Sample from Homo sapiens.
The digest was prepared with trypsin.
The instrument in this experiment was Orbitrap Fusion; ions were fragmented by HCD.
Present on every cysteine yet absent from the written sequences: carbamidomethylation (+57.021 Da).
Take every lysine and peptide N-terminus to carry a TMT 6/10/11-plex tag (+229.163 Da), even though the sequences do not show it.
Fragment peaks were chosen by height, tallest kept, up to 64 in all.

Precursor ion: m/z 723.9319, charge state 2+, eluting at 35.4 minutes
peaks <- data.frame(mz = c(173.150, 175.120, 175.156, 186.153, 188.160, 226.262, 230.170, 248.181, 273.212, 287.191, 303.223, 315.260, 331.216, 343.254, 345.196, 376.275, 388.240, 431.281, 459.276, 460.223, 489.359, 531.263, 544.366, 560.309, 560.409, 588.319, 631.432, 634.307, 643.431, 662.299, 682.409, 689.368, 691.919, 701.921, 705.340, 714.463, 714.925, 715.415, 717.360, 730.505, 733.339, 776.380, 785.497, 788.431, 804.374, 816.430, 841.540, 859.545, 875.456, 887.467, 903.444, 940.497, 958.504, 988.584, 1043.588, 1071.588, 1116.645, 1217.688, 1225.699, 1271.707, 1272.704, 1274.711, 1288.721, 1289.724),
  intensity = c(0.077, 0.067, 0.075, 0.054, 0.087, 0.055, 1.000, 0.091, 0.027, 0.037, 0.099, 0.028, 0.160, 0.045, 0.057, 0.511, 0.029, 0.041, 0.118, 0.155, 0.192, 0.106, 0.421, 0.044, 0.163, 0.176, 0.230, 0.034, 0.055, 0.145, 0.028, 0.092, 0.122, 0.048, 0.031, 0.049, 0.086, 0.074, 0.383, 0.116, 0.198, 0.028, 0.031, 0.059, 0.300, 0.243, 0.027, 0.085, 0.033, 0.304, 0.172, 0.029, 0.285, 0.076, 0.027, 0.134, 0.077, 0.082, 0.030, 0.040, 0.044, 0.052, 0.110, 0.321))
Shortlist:
- TQEEVAALK (confident, 99%)
Chemical formula: C58[13C]8H113N13[15N]2O20
Bond coverage: 8 of 8
Organism: Homo sapiens
Precursor neutral mass: 1445.849 Da
Peak identities: y1 (376.275), y2 (489.359), y4 (631.432), y5 (730.505), y6 (859.545), y7 (988.584), y8 (1116.645), b1 (331.216), b2 (459.276), b3 (588.319), b4 (717.360), b5 (816.430), b6 (887.467), b7 (958.504), b8 (1071.588), y6-H2O (841.540), b7-H2O (940.497), a1 (303.223), a2 (431.281), a4 (689.368), a5 (788.431), a8 (1043.588), parent-H2O²⁺ (714.925), parent-NH3²⁺ (715.415), tag ion (230.170)